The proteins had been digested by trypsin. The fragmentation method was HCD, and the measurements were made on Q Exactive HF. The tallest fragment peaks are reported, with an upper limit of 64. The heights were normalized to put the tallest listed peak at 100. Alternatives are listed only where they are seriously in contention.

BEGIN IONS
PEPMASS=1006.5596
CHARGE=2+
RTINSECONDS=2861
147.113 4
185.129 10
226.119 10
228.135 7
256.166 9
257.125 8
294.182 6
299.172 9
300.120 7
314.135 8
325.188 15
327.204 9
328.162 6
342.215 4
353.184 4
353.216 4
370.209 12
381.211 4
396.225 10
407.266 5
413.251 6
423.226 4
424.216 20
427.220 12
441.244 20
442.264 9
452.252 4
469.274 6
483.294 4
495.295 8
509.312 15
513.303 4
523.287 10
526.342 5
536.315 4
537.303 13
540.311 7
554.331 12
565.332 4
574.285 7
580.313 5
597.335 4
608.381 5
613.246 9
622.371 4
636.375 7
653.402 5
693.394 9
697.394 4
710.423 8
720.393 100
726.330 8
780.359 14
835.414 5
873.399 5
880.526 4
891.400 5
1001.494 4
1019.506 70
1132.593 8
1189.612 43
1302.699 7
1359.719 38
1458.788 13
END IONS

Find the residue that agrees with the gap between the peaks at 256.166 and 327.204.
The residue mass of alanine (A) is 71.037, which matches the gap of 71.038.

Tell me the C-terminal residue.
It is lysine (K).

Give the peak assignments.
147.113: y1
294.182: y2
407.266: y3
536.315: y4
720.393: y6
1019.506: y9
1132.593: y10
1189.612: y11
1302.699: y12
1359.719: y13
1458.788: y14
185.129: b2
256.166: b3
327.204: b4
441.244: b5
554.331: b6
653.402: b7
710.423: b8
880.526: b10
1001.494: y9-H2O
424.216: b5-NH3
537.303: b6-NH3
636.375: b7-NH3
693.394: b8-NH3
413.251: a5
228.135: internal-NL
257.125: internal-AAN
299.172: internal-ANL
300.120: internal-PSD
314.135: internal-PSE
328.162: internal-AAAN
370.209: internal-AANL
427.220: internal-PSEL
574.285: internal-PSELF
613.246: internal-PSDPSE

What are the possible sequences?
- IAAANLVGIGLPSDPSELFK [99%]

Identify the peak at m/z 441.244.
The peak at m/z 441.244 belongs to b5, i.e. the first 5 residues (IAAAN), charge 1+.

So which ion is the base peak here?
The peak at m/z 720.393 is the ion y6, which here means the last 6 residues (PSELFK), charge 1+.

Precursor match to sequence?
m/z (calc) = 1006.5568; error = +2.8 ppm.